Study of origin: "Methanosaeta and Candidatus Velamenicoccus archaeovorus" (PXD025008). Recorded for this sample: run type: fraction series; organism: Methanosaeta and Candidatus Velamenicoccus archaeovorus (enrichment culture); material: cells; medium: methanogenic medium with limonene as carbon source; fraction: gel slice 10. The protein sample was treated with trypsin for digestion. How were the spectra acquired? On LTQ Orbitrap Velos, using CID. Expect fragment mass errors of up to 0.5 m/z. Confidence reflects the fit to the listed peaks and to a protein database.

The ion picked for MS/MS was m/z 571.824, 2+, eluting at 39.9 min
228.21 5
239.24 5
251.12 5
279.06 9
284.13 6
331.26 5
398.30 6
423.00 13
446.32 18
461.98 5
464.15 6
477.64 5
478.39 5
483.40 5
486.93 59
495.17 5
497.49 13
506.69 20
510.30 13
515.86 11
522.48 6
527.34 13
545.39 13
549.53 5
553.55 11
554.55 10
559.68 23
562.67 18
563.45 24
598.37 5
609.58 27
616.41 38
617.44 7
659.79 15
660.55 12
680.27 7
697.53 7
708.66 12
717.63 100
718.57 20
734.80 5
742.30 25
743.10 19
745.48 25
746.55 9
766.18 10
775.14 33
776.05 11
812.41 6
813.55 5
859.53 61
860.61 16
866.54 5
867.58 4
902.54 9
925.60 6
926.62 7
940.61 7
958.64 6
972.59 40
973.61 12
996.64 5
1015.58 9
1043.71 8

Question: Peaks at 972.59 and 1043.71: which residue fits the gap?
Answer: The gap equals 71.12 and corresponds to alanine (A), which has a residue mass of 71.04.

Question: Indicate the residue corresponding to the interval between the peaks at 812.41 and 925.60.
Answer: The spacing comes out at 113.19. That corresponds to leucine or isoleucine (L/I), residue mass 113.08.

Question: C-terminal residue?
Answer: Lysine (K)

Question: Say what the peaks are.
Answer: 331.26 is y3+ | 446.32 is y4+ | 545.39 is y5+ | 616.41 is y6+ | 745.48 is y7+ | 859.53 is y8+ | 972.59 is y9+ | 486.93 is y9++ | 1043.71 is y10+ | 522.48 is y10++ | 284.13 is b3+ | 398.30 is b4+ | 527.34 is b5+ | 697.53 is b7+ | 812.41 is b8+ | 925.60 is b9+ | 996.64 is b10+ | 510.30 is b5-NH3+ | 562.67 is p-H2O++ | 617.44 is y6+ isotope | 746.55 is y7+ isotope | 860.61 is y8+ isotope | 973.61 is y9+ isotope

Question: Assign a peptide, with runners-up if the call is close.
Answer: VAINEAVDLAK (prob. 0.99)